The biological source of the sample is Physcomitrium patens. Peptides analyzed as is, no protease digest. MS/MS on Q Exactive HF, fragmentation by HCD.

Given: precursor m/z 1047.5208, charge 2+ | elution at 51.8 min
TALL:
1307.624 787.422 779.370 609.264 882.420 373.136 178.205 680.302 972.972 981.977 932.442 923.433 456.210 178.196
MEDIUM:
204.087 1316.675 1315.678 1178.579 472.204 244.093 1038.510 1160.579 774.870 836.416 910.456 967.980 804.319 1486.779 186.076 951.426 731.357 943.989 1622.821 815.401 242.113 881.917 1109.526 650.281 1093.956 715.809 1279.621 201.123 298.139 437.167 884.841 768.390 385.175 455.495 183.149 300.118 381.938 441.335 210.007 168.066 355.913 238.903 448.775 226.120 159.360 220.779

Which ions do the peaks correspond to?
* 787.42 = y8
* 1315.68 = y13
* 244.09 = b2 +[Acetyl]-SN
* 373.14 = b3 +E
* 472.20 = b4 +V
* 609.26 = b5 +H
* 680.30 = b6 +A
* 779.37 = b7 +V
* 951.43 = b9 +GD
* 1178.58 = b11 +KV
* 1307.62 = b12 +E
* 731.36 = b14++ +PG
* 774.87 = b15++ +S
* 881.92 = b17++ +VD
* 932.44 = b18++ +T
* 981.98 = b19++ +V
* 1160.58 = b11-H2O
* 815.40 = b16-H2O++
* 923.43 = b18-H2O++
* 972.97 = b19-H2O++
* 1038.51 = parent-H2O++
* 201.12 = int(TV)
* 242.11 = int(PGS)
* 456.21 = int(PGSVD)
* 1316.68 = y13 13C

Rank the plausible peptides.
1. [Acetyl]-SNEVHAVGDKVEPGSVDTVL (99%)

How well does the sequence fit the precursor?
From the calculated m/z, 1047.5211, an error of -0.3 ppm follows.

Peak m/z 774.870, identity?
What appears at m/z 774.870 is b15++, namely the first 15 residues (SNEVHAVGDKVEPGS), charge 2+.